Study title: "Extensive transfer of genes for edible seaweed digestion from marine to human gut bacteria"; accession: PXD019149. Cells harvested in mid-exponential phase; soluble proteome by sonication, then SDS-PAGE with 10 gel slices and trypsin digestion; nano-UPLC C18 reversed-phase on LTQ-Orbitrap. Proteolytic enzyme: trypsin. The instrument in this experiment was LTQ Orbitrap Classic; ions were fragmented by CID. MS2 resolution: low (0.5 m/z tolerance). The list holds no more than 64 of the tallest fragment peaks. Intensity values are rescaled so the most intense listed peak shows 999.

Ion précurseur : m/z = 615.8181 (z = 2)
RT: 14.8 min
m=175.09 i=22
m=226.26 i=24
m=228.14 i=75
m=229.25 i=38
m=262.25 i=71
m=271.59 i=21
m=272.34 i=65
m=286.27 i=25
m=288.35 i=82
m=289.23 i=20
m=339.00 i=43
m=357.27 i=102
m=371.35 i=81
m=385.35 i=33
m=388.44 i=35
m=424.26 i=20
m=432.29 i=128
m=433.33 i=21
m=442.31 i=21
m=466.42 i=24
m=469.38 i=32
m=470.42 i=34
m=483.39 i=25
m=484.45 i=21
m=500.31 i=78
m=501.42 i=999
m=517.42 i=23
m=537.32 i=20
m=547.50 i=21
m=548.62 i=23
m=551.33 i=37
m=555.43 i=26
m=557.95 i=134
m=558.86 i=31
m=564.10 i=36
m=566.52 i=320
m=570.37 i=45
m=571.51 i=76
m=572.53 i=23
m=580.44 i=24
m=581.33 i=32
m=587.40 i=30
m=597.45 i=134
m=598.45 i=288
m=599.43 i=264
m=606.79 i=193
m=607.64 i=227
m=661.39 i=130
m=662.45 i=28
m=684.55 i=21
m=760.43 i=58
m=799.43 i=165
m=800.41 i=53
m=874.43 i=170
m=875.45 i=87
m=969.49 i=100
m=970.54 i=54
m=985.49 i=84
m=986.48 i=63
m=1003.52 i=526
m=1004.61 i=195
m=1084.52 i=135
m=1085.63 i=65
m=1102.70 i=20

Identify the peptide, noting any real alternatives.
VKENVNDAVDK
How sure: confident

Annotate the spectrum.
b2 (228.14), y2 (262.25), b3 (357.27), y4 (432.29), y4 13C (433.33), y10 2+ (566.52), b5 (570.37), precursor-H2O 2+ (606.79), precursor-NH3 2+ (607.64), y6 (661.39), y6 13C (662.45), b6 (684.55), y7 (760.43), b7 (799.43), b7 13C (800.41), y8 (874.43), y8 13C (875.45), b9 (969.49), b9 13C (970.54), y9-H2O (985.49), y9 (1003.52), y9 13C (1004.61), b10 (1084.52), b10 13C (1085.63)

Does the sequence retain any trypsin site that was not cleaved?
Missed sites: 1, after K2.

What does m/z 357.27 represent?
m/z 357.27 represents b3, namely the first 3 residues (VKE), charge 1+.

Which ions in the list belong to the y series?
y2, y4, y6, y7, y8, y9 and y10.

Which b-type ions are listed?
b2, b3, b5, b6, b7, b9 and b10.